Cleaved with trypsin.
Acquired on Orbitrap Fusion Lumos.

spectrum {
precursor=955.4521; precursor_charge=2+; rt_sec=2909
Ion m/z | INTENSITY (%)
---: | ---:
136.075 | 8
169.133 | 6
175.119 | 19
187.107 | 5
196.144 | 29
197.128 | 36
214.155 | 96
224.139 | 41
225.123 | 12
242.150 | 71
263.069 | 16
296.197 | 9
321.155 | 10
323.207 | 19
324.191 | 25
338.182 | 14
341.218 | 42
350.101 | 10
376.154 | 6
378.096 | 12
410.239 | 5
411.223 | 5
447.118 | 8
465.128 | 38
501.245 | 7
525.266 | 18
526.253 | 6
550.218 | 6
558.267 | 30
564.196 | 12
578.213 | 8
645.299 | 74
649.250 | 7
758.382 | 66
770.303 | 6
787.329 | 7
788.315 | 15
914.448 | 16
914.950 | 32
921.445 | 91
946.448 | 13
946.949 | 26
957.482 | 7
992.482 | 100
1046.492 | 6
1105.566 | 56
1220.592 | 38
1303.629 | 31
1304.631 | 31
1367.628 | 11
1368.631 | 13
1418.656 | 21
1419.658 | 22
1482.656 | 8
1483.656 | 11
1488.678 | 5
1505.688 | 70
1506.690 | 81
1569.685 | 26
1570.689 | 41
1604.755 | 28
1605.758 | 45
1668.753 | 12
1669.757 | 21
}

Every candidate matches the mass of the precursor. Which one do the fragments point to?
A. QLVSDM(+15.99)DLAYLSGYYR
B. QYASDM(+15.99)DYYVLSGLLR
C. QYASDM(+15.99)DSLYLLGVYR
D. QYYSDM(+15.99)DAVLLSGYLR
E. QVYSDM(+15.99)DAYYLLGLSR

A - QLVSDM(+15.99)DLAYLSGYYR.

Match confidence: secure
Assignments: 175.119 -> y1 +R | 338.182 -> y2 +Y | 501.245 -> y3 +Y | 558.267 -> y4 +G | 645.299 -> y5 +S | 758.382 -> y6 +L | 921.445 -> y7 +Y | 992.482 -> y8 +A | 1105.566 -> y9 +L | 1220.592 -> y10 +D | 1367.628 -> y11 +M(+15.99) | 1482.656 -> y12 +D | 1569.685 -> y13 +S | 1668.753 -> y14 +V | 242.150 -> b2 +QL | 341.218 -> b3 +V | 321.155 -> y2-NH3 | 1303.629 -> y11-CH4SO | 1418.656 -> y12-CH4SO | 1505.688 -> y13-CH4SO | 1604.755 -> y14-CH4SO | 224.139 -> b2-H2O | 225.123 -> b2-NH3 | 323.207 -> b3-H2O | 324.191 -> b3-NH3 | 410.239 -> b4-H2O | 411.223 -> b4-NH3 | 525.266 -> b5-H2O | 526.253 -> b5-NH3 | 787.329 -> b7-H2O | 788.315 -> b7-NH3 | 214.155 -> a2 | 946.448 -> precursor-H2O²⁺ | 187.107 -> internal VS | 263.069 -> internal DM(+15.99) | 350.101 -> internal SDM(+15.99) | 376.154 -> internal M(+15.99)DL | 378.096 -> internal DM(+15.99)D | 465.128 -> internal SDM(+15.99)D | 136.075 -> imm Y | 946.949 -> precursor-H2O²⁺ 13C | 1304.631 -> y11-CH4SO 13C | 1368.631 -> y11 13C | 1419.658 -> y12-CH4SO 13C | 1483.656 -> y12 13C | 1506.690 -> y13-CH4SO 13C | 1570.689 -> y13 13C | 1605.758 -> y14-CH4SO 13C | 1669.757 -> y14 13C